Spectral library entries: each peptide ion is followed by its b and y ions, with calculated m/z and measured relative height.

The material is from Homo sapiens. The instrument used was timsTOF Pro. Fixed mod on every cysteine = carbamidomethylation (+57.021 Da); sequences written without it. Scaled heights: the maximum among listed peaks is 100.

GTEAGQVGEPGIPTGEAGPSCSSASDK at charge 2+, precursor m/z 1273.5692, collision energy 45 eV
288.119 48 b3
420.209 100 y4
507.241 88 y5
544.236 98 b6
594.273 74 y6
643.305 94 b7
700.326 92 b8
829.369 48 b9
841.336 76 y8
938.388 48 y9
983.443 98 b11
995.410 42 y10
1066.447 20 y11
1096.527 22 b12
1193.580 70 b13
1252.511 46 y13
1294.627 58 b14
1450.611 88 y15

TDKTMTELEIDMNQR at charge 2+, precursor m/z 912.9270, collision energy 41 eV
345.177 31 b3
446.225 40 b4
548.261 78 y4
577.265 18 b5
663.288 44 y5
678.313 15 b6
776.372 54 y6
807.355 31 b7
905.415 100 y7
1147.541 31 y9
1248.589 31 y10

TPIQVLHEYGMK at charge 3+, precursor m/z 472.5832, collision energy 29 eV
278.153 5 y2
335.175 57 y3
382.673 49 y6 2+
395.235 35 b7 2+
439.215 19 y7 2+
440.250 36 b4
488.750 25 y8 2+
498.238 33 y4
539.319 31 b5
541.287 50 b9 2+
552.779 26 y9 2+
609.321 6 y10 2+
627.281 100 y5
635.318 5 b11 2+
652.403 16 b6
657.847 26 y11 2+
764.340 38 y6
877.424 6 y7
976.492 35 y8
1104.551 28 y9

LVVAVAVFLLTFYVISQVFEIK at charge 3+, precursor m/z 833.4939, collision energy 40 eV
260.197 39 y2
312.228 64 b3
382.221 97 y6 2+
383.265 34 b4
389.239 58 y3
482.334 34 b5
536.308 42 y4
553.371 31 b6
613.345 69 y10 2+
635.376 16 y5
652.439 50 b7
686.879 16 y11 2+
763.435 56 y6
799.508 77 b8
850.467 86 y7
850.487 75 y14 2+
963.551 70 y8
1062.619 100 y9

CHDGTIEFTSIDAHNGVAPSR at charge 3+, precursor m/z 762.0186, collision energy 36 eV
298.097 80 b2
359.204 63 y3
413.124 99 b3
419.220 47 y8 2+
430.241 69 y4
454.738 91 y9 2+
470.145 44 b4
480.698 91 b8 2+
512.252 67 y10 2+
529.309 39 y5
571.193 39 b5
574.737 28 b10 2+
586.331 76 y6
612.310 99 y12 2+
631.280 42 b11 2+
662.834 48 y13 2+
684.277 39 b6
688.793 13 b12 2+
700.374 77 y7
736.368 47 y14 2+
792.841 85 b14 2+
800.889 89 y15 2+
813.320 51 b7
837.433 23 y8
849.862 49 b15 2+
857.431 56 y16 2+
878.373 100 b16 2+
908.470 47 y9
927.907 85 b17 2+
936.466 24 y18 2+
960.388 45 b8
993.979 88 y19 2+
1023.497 11 y10
1061.436 30 b9
1062.509 11 y20 2+
1136.581 38 y11
1148.468 34 b10
1223.613 12 y12
1376.579 40 b12
1447.616 44 b13

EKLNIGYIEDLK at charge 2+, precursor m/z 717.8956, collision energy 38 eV
258.145 10 b2
260.197 39 y2
371.229 62 b3
375.224 26 y3
485.272 24 b4
504.266 20 y4
598.356 37 b5
617.350 28 y5
655.377 18 b6
780.414 17 y6
818.441 18 b7
837.435 100 y7
931.525 22 b8
950.519 37 y8
1060.567 14 b9
1064.562 53 y9
1175.594 16 b10
1177.646 22 y10
1288.678 12 b11

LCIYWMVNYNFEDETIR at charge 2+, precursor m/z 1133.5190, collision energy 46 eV
274.122 100 b2
387.206 46 b3
389.251 51 y3
518.293 14 y4
550.269 76 b4
633.320 32 y5
736.349 64 b5
762.363 14 y6
867.389 44 b6
909.431 72 y7
966.458 58 b7
1023.474 89 y8
1243.564 14 b9
1300.580 33 y10
1399.649 56 y11
1504.675 14 b11

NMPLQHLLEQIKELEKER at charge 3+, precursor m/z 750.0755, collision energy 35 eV
246.091 54 b2
343.143 20 b3
432.257 22 y3
456.228 24 b4
466.264 30 y7 2+
522.806 12 y8 2+
561.299 24 y4
584.286 6 b5
586.835 33 y9 2+
674.383 15 y5
707.899 24 y11 2+
721.345 24 b6
764.441 7 y12 2+
787.922 31 b13 2+
803.426 49 y6
832.970 36 y13 2+
834.429 18 b7
844.464 18 b14 2+
896.999 50 y14 2+
931.521 20 y7
947.513 22 b8
953.541 33 y15 2+
1002.068 100 y16 2+
1037.554 12 b17 2+
1044.605 25 y8
1067.588 38 y17 2+
1172.663 6 y9
1204.614 27 b10
1301.706 6 y10